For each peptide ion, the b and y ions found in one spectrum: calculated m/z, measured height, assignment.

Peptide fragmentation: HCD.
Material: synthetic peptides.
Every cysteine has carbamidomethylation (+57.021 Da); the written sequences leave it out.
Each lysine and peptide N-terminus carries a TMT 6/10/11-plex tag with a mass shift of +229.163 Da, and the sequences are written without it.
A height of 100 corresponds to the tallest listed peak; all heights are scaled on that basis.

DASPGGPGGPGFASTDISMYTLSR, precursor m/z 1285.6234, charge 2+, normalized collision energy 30
  Mz=175.12, intensity=12.0, label=y1
  Mz=262.15, intensity=9.0, label=y2
  Mz=345.20, intensity=46.0, label=b1
  Mz=375.24, intensity=6.0, label=y3
  Mz=416.23, intensity=31.0, label=b2
  Mz=476.28, intensity=12.0, label=y4
  Mz=503.27, intensity=100.0, label=b3
  Mz=639.35, intensity=12.0, label=y5
  Mz=657.34, intensity=14.0, label=b5
  Mz=714.36, intensity=39.0, label=b6
  Mz=770.39, intensity=7.0, label=y6
  Mz=857.42, intensity=17.0, label=y7
  Mz=868.44, intensity=18.0, label=b8
  Mz=925.46, intensity=30.0, label=b9
  Mz=928.95, intensity=10.0, label=y18^2
  Mz=957.46, intensity=7.0, label=y19^2
  Mz=970.50, intensity=47.0, label=y8
  Mz=1034.49, intensity=86.0, label=y21^2
  Mz=1078.01, intensity=13.0, label=y22^2
  Mz=1085.53, intensity=8.0, label=y9
  Mz=1226.60, intensity=10.0, label=b12
  Mz=1273.61, intensity=14.0, label=y11
  Mz=1297.64, intensity=12.0, label=b13
  Mz=1344.65, intensity=14.0, label=y12
  Mz=1600.74, intensity=20.0, label=b16
  Mz=1645.79, intensity=12.0, label=y15
  Mz=1856.88, intensity=9.0, label=y18

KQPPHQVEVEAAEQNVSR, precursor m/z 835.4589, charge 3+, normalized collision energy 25
  Mz=175.12, intensity=12.0, label=y1
  Mz=358.25, intensity=27.0, label=b2^2
  Mz=406.77, intensity=11.0, label=b3^2
  Mz=523.83, intensity=57.0, label=b5^2
  Mz=587.86, intensity=100.0, label=b6^2
  Mz=603.32, intensity=15.0, label=y5
  Mz=637.39, intensity=66.0, label=b7^2
  Mz=701.91, intensity=50.0, label=b8^2
  Mz=715.49, intensity=21.0, label=b2
  Mz=732.36, intensity=7.0, label=y6
  Mz=751.45, intensity=50.0, label=b9^2
  Mz=815.97, intensity=33.0, label=b10^2
  Mz=851.49, intensity=28.0, label=b11^2
  Mz=874.44, intensity=21.0, label=y8
  Mz=887.01, intensity=25.0, label=b12^2
  Mz=895.45, intensity=45.0, label=y16^2
  Mz=951.53, intensity=21.0, label=b13^2
  Mz=1003.48, intensity=24.0, label=y9
  Mz=1072.58, intensity=7.0, label=b15^2
  Mz=1102.55, intensity=22.0, label=y10
  Mz=1231.59, intensity=33.0, label=y11
  Mz=1330.66, intensity=27.0, label=y12
  Mz=1458.72, intensity=14.0, label=y13

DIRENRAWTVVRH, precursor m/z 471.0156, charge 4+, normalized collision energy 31
  Mz=156.08, intensity=5.2, label=y1
  Mz=345.20, intensity=75.9, label=b1
  Mz=411.25, intensity=1.7, label=y3
  Mz=507.29, intensity=8.6, label=b6^2
  Mz=512.96, intensity=100.0, label=y12^3
  Mz=576.00, intensity=1.7, label=b12^3

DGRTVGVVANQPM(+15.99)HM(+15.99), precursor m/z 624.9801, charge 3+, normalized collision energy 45
  Mz=166.05, intensity=13.0, label=y1
  Mz=279.66, intensity=6.0, label=b3^2
  Mz=303.11, intensity=28.0, label=y2
  Mz=330.19, intensity=3.0, label=b4^2
  Mz=345.20, intensity=15.0, label=b1
  Mz=379.72, intensity=2.0, label=b5^2
  Mz=402.22, intensity=2.0, label=b2
  Mz=408.23, intensity=16.0, label=b6^2
  Mz=457.77, intensity=53.0, label=b7^2
  Mz=507.30, intensity=79.0, label=b8^2
  Mz=542.82, intensity=65.0, label=b9^2
  Mz=547.20, intensity=2.0, label=y4
  Mz=558.32, intensity=3.0, label=b3
  Mz=599.84, intensity=100.0, label=b10^2
  Mz=663.87, intensity=53.0, label=b11^2
  Mz=712.40, intensity=5.0, label=b12^2
  Mz=758.44, intensity=2.0, label=b5
  Mz=815.46, intensity=3.0, label=b6
  Mz=914.53, intensity=8.0, label=b7
  Mz=1013.59, intensity=5.0, label=b8
  Mz=1084.63, intensity=5.0, label=b9
  Mz=1198.67, intensity=9.0, label=b10
  Mz=1326.73, intensity=3.0, label=b11